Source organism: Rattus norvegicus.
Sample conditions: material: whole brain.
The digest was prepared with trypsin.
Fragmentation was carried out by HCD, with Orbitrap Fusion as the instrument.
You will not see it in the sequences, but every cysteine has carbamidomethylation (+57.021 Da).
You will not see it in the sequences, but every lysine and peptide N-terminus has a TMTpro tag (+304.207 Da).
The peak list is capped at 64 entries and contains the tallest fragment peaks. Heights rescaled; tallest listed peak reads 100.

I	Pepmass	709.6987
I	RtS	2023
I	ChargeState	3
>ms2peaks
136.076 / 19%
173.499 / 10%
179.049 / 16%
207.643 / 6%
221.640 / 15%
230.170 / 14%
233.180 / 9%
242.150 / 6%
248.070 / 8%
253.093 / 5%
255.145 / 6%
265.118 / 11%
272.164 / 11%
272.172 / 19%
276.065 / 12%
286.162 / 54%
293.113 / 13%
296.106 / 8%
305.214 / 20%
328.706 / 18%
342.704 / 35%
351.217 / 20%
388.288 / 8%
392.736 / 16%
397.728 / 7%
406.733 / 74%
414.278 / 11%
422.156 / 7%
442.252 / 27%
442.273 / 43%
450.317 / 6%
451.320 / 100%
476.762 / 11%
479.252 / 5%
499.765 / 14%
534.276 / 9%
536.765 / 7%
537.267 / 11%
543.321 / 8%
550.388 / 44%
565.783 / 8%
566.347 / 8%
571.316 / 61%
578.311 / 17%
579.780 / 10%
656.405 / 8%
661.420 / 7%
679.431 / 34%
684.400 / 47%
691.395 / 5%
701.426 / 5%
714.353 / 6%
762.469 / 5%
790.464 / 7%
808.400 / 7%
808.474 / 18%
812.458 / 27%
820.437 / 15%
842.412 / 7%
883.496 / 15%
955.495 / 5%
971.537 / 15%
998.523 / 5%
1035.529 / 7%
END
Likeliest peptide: SADLEHDQTM[Oxidation]LDK [high, 99%]
Modified residues: oxidation on M10
Molecular formula: C77[13C]14H149N19[15N]4O32S
Monoisotopic mass: 2126.0811 Da
Share of listed intensity explained: 20%
Protein's organism: Rattus norvegicus
Stretches of unproven order: S1-D3, Q8-M10
Assignments: 451.320 is y(1) | 566.347 is y(2) | 679.431 is y(3) | 578.311 is b(3) | 691.395 is b(4) | 820.437 is b(5) | 479.252 is b(6)^2 | 536.765 is b(7)^2 | 661.420 is y(3)-18 | 762.469 is y(4)-64 | 305.214 is intact tag